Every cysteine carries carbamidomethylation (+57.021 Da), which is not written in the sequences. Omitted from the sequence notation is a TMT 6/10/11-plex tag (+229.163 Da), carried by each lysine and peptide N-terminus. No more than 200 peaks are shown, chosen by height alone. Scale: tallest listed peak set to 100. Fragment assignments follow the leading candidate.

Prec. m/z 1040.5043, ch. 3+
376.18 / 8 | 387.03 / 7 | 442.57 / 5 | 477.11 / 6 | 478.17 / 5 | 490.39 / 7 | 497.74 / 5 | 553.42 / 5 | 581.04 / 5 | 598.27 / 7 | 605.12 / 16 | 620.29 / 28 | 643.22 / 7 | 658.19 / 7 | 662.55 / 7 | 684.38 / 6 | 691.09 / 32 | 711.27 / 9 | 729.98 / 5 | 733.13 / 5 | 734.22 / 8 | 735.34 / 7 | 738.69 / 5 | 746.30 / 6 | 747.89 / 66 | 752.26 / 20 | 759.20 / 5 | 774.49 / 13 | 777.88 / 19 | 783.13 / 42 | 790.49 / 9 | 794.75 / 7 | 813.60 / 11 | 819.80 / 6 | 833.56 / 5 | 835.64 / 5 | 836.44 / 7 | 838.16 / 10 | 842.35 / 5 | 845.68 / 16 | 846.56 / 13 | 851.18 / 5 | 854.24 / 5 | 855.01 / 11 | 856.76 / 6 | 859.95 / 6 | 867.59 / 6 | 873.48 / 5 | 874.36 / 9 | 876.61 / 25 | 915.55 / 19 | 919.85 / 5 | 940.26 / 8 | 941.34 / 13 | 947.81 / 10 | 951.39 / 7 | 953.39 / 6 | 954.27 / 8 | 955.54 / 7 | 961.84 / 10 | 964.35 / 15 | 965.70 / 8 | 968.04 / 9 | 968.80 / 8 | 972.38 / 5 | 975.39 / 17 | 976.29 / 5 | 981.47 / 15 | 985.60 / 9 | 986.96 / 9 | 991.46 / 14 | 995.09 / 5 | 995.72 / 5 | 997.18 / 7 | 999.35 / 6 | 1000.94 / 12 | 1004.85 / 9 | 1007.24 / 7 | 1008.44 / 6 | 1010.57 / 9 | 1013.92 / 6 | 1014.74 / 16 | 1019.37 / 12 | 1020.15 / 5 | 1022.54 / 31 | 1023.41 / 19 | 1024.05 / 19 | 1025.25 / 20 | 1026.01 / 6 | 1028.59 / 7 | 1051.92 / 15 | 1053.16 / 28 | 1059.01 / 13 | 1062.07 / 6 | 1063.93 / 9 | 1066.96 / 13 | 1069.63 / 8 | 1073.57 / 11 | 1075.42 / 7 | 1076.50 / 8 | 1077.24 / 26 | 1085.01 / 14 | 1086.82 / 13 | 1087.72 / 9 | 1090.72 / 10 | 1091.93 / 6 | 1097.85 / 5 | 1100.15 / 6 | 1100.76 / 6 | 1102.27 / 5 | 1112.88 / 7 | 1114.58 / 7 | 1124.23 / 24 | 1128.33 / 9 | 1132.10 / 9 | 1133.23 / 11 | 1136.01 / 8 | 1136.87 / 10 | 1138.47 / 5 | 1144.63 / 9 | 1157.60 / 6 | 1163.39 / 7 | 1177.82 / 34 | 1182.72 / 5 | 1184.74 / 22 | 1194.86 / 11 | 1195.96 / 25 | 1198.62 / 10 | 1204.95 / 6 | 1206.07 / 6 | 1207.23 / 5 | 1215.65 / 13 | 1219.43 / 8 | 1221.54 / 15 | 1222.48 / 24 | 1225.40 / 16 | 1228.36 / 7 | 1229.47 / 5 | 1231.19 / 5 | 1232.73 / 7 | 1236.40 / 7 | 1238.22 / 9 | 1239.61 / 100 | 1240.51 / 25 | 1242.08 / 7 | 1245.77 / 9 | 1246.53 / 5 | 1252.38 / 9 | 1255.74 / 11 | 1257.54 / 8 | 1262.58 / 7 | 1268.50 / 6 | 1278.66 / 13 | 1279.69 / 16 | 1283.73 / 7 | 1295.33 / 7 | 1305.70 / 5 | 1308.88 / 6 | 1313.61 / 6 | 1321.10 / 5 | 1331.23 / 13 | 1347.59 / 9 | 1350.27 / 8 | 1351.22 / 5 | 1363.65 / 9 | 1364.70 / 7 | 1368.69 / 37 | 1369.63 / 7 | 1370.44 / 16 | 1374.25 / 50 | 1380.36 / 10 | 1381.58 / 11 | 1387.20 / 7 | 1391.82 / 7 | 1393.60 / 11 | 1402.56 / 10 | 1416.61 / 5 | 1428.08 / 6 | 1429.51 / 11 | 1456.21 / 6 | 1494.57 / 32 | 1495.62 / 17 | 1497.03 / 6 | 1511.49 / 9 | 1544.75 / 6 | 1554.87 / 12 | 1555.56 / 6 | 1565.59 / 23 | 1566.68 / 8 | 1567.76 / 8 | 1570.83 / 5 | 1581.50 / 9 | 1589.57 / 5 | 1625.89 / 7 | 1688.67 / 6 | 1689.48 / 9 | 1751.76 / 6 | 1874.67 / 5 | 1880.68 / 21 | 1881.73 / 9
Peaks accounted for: y1 +K = 376.18, y3 +N[Deamidated]N = 605.12, y4 +F = 752.26, y5 +Y = 915.55, y8 +PVQ = 1239.61, y8++ = 620.29, y9 +E = 1368.69, y10 +W = 1554.87, y10++ = 777.88, y11++ +A = 813.60, y17++ = 1144.63, y21++ = 1402.56, b10 = 1381.58, b11 +I = 1494.57, b11++ = 747.89, b12 +A = 1565.59, b12++ = 783.13, b13 +W = 1751.76, b13++ = 876.61, b14 +E = 1880.68, b18++ = 1184.74, y8-H2O = 1221.54, y8-NH3 = 1222.48, b12-H2O++ = 774.49, y8 iso1 = 1240.51, y9 iso1 = 1369.63, b11 iso1 = 1495.62, b12 iso1 = 1566.68, b14 iso1 = 1881.73
Best hit: SEQEEYEAEGIAWEPVQYFN[Deamidated]NK
Estimated confidence: possible
Lower-ranked matches: SEQEEYEAEGIAWEPVQYFNN[Deamidated]K (possible)
Source protein: Unconventional myosin-Ic (MYO1C, O00159)
Measured neutral mass: 3118.491 Da

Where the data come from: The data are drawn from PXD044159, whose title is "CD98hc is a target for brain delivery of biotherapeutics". Sample from Homo sapiens. Cleaved with trypsin. Run on Orbitrap Fusion, fragmented with CID. Fragments were measured at unit resolution, so match them within 0.5 m/z.